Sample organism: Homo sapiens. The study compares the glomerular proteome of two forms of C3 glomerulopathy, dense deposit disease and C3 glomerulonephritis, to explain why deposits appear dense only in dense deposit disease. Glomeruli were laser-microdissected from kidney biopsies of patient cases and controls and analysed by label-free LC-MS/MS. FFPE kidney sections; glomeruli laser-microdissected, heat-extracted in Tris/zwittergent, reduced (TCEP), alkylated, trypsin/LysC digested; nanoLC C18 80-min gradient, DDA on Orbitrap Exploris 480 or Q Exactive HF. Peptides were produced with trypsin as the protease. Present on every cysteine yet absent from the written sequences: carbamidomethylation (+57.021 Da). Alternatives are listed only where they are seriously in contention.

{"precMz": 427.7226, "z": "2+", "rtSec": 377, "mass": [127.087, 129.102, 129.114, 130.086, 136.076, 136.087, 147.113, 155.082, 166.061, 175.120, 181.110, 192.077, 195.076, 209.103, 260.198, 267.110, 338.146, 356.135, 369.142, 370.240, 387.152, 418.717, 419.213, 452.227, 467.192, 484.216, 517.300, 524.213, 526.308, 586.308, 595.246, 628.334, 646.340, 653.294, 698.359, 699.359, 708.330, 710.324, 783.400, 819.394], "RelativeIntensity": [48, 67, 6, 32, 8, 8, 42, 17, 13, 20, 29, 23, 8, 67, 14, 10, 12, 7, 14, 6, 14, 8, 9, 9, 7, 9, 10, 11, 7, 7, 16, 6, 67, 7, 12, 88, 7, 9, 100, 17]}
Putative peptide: AHEEQLK
Confidence: very high, 99%
Chemical formula: C36H59N11O13; Calculated monoisotopic mass: 853.4294 Da; Precursor error: +1.5 ppm; Intensity explained: 62%; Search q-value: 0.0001; Protein match: Plectin (PLEC, Q15149); Location: 1244-1250; Taxon: Homo sapiens
Ion assignments: y1-H2O at 129.102, y1-NH3 at 130.086, y1 at 147.113, a2 at 181.110, b2 at 209.103, y2 at 260.198, int. HE at 267.110, b3 at 338.146, int. EEQ-H2O at 369.142, int. EEQ at 387.152, prec-H2O²⁺ at 418.717, prec-NH3²⁺ at 419.213, b4 at 467.192, y4 at 517.300, int. HEEQ at 524.213, b5 at 595.246, y5-H2O at 628.334, y5 at 646.340, b6 at 708.330, y6 at 783.400